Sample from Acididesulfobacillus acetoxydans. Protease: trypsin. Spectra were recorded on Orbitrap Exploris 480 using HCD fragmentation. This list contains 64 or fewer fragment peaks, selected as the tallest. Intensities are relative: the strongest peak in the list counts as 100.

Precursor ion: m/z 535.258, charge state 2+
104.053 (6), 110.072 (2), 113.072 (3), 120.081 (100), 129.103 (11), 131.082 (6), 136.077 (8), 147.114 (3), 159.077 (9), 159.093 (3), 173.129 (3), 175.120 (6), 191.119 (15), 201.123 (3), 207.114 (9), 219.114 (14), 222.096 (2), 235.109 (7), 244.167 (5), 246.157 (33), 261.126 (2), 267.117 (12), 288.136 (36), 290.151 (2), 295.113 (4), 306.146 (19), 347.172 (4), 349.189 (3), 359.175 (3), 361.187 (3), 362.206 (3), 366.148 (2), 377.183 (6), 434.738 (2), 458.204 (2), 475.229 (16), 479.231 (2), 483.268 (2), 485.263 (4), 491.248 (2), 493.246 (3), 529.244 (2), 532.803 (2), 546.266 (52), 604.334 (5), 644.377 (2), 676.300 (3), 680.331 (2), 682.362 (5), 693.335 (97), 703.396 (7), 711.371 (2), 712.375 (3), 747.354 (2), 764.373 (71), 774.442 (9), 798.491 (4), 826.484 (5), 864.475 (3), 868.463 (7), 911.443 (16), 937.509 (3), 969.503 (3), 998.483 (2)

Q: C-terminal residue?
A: Arginine (R).

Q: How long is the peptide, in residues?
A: 10 amino acid residues.

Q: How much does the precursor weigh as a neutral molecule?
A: M = (m/z − 1.00728) × 2 = 1068.501 Da.

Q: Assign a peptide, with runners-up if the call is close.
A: ASFAFANDAR (confidence 99%)

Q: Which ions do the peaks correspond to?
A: 120.08 immonium F, 131.08 a2, 159.08 b2, 175.12 y1, 191.12 int(FA-CO), 207.11 int(SF-CO), 219.11 int(FA), 235.11 int(SF), 246.16 y2, 288.14 b3-H2O, 290.15 int(AFA), 306.15 b3, 347.17 y6++, 349.19 a4, 359.18 b4-H2O, 361.19 y3, 377.18 b4, 458.20 y4-NH3, 475.23 y4, 529.24 y5-NH3, 546.27 y5, 693.34 y6, 764.37 y7, 911.44 y8, 998.48 y9
Probable second peptide in the scan: MYAVIETGGK, 2+, precursor 534.77. Ions: 147.11 y1, 295.11 b2, 362.21 y4, 366.15 b3, 491.25 y5, 604.33 y6, 774.44 y8, 937.51 y9